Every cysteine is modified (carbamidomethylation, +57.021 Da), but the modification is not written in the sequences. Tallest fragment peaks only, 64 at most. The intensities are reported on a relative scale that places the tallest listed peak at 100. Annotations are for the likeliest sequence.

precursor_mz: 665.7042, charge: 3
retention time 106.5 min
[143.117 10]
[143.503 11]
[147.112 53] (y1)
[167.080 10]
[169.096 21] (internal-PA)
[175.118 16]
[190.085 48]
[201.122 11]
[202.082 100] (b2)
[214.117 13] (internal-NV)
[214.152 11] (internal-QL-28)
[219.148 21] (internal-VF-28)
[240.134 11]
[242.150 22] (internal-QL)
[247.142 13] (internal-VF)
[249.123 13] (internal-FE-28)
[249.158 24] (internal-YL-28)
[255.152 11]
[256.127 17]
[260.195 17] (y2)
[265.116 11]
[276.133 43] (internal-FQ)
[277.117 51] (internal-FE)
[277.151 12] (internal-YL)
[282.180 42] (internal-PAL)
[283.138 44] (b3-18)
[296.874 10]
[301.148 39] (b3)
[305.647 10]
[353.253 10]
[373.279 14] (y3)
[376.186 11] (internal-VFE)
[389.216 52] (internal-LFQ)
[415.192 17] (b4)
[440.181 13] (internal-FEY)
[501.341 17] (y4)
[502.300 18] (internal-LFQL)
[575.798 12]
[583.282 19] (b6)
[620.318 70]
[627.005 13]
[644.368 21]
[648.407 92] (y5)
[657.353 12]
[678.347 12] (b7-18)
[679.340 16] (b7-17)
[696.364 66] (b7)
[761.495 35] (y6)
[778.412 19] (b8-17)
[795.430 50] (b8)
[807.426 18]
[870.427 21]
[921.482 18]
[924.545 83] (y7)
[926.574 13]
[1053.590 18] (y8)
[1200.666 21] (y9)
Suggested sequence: SNVNPALVFEYLFQLIK
Assignment confidence: 0.99
Alternative assignments: none in contention
Calculated mass: 1994.0877 Da | Precursor mass error: +1.5 ppm | Explained intensity: 74% | From protein: MHD domain-containing protein (AP2mu, B7FSB1) | Residues: 72-88 | Species: Phaeodactylum tricornutum | Neutral mass: 1994.091 Da

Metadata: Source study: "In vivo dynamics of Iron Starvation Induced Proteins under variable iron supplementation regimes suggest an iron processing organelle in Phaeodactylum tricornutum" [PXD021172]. The sample was sourced from Phaeodactylum tricornutum. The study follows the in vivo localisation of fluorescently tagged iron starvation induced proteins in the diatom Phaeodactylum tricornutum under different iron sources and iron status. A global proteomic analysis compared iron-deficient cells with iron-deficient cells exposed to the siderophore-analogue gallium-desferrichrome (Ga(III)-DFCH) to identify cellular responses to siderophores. Sample conditions: material: cells. The proteins were cleaved with trypsin. Data acquired on Q Exactive Plus.